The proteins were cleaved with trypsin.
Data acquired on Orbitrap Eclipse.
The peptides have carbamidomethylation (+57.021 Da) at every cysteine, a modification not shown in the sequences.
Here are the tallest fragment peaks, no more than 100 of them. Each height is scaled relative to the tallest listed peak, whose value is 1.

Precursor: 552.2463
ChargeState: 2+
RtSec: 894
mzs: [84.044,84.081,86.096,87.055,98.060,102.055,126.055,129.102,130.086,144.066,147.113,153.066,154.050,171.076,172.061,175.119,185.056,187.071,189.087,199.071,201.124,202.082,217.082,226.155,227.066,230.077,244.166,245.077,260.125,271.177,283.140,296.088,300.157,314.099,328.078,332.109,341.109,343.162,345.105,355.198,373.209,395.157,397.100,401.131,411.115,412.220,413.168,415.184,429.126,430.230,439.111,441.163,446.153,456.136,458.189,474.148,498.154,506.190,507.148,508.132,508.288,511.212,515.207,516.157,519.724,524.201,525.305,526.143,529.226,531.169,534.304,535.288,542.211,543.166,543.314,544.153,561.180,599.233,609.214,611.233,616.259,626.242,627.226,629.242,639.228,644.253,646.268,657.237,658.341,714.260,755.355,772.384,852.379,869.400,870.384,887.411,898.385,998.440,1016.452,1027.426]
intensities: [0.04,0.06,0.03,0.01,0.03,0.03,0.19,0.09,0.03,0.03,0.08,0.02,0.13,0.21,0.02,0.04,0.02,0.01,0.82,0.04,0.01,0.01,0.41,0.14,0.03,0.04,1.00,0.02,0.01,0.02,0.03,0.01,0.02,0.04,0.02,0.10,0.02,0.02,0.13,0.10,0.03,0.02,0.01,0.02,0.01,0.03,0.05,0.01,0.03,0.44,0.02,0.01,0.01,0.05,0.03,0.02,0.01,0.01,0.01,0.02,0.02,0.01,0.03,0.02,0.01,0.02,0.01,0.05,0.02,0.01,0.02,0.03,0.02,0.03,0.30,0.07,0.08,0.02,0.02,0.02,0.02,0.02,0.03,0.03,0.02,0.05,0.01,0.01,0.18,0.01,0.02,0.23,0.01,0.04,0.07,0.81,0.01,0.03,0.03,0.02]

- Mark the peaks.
  84.04 is immonium E-18; 84.08 is immonium K-17; 86.10 is immonium L/I; 87.06 is immonium N; 102.06 is immonium E; 129.10 is y1-18; 130.09 is y1-17; 147.11 is y1; 187.07 is internal GE; 189.09 is a2; 199.07 is b2-18; 202.08 is internal DN-28; 217.08 is b2; 226.16 is y2-18; 227.07 is internal ED-18; 230.08 is internal DN; 244.17 is y2; 245.08 is internal ED; 300.16 is internal IGE; 314.10 is b3-18; 332.11 is b3; 343.16 is internal NDI; 345.11 is internal DND; 355.20 is y3-18; 373.21 is y3; 412.22 is y4-18; 415.18 is internal DIGE; 429.13 is b4-17; 430.23 is y4; 446.15 is b4; 458.19 is internal DNDI; 474.15 is internal EDND; 525.31 is y5-18; 543.17 is b5-18; 543.31 is y5; 544.15 is b5-17; 561.18 is b5; 657.24 is b6-17; 658.34 is y6; 714.26 is b7-17; 755.36 is y7-17; 772.38 is y7; 869.40 is y8-18; 870.38 is y8-17; 887.41 is y8; 998.44 is y9-18; 1016.45 is y9

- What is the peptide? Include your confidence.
  SEDNDIGEPK (prob. 0.99)

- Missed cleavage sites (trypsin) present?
  The peptide contains none.

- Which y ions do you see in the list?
  y1, y2, y3, y4, y5, y6, y7, y8 and y9.

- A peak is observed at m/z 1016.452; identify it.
  At m/z 1016.452: y9, corresponding to the last 9 residues (EDNDIGEPK), charge 1+.